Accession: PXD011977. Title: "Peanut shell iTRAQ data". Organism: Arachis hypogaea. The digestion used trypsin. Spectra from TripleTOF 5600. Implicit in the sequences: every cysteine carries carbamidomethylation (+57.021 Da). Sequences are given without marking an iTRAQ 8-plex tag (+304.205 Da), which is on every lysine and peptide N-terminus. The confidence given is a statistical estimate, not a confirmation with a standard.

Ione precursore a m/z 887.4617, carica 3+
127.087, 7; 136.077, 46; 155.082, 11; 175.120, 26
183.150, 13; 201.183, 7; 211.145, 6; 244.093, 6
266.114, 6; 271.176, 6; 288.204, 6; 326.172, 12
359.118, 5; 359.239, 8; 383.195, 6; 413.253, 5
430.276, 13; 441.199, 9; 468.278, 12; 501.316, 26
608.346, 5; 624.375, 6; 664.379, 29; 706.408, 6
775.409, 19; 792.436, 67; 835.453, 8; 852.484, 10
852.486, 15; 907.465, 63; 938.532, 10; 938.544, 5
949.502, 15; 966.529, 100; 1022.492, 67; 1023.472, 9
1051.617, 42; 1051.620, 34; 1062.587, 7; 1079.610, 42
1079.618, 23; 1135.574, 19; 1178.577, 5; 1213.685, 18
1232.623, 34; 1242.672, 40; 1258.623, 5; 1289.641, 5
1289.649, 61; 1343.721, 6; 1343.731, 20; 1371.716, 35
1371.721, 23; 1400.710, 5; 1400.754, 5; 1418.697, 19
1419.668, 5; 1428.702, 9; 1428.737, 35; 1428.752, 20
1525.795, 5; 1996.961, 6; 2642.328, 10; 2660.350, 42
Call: YRVENLYEGPLDDQYAAAIR
Certainty: firm
Close rivals: none
Modified residues: only the fixed ones
Matched intensity: 80%
Bond coverage: 18 of 19
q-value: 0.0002
Order taken from the database: V3-E4
Peak identities: internal-GP-CO 127.087; imm(Y) 136.077; internal-GP 155.082; y1 175.120; internal-PL-CO 183.150; internal-PL 211.145; internal-EN 244.093; y2-NH3 271.176; y2 288.204; internal-PLD 326.172; internal-DDQ 359.118; y3 359.239; internal-GPLD 383.195; y4-NH3 413.253; y4 430.276; internal-PLDD 441.199; b1 468.278; y5 501.316; b2 624.375; y6 664.379; b3-NH3 706.408; y7-NH3 775.409; y7 792.436; b4-NH3 835.453; b4 852.486; y8 907.465; a5 938.532; b5-NH3 949.502; b5 966.529; y9 1022.492; a6 1051.620; b6-NH3 1062.587; b6 1079.618; y10 1135.574; b18-NH3²⁺ 1178.577; y11 1232.623; b7 1242.672; y12 1289.649; a8 1343.731; b8 1371.721; a9 1400.754; y13 1418.697; b9 1428.737; b10 1525.795; b14 1996.961; parent 2660.350